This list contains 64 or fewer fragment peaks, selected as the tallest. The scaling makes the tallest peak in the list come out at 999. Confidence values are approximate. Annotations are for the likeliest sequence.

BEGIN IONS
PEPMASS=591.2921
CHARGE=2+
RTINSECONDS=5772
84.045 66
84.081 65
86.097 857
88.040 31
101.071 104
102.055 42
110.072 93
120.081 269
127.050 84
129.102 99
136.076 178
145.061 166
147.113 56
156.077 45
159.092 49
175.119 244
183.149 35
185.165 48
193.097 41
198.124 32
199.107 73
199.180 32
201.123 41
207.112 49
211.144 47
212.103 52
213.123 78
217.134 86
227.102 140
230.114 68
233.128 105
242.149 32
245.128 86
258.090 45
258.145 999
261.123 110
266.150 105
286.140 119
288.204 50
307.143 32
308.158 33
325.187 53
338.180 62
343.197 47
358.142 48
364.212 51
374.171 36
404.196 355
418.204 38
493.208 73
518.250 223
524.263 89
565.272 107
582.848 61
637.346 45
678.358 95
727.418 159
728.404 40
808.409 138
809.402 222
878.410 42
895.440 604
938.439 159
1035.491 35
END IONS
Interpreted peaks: 175.119 [y1], 338.180 [y2], 524.263 [y3], 637.346 [y4], 808.409 [y6], 374.171 [b3], 102.055 [a1], 84.045 [imm(E-H2O)], 86.097 [imm(L/I)], 120.081 [imm(F)], 136.076 [imm(Y)], 159.092 [imm(W)]
Proposed sequence: EFPGNLWYR
Match confidence: 65%
Measured neutral mass: 1180.570 Da

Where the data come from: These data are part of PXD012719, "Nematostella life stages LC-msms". Source organism: Nematostella vectensis. The proteins had been digested by trypsin. Acquired on Q Exactive with HCD.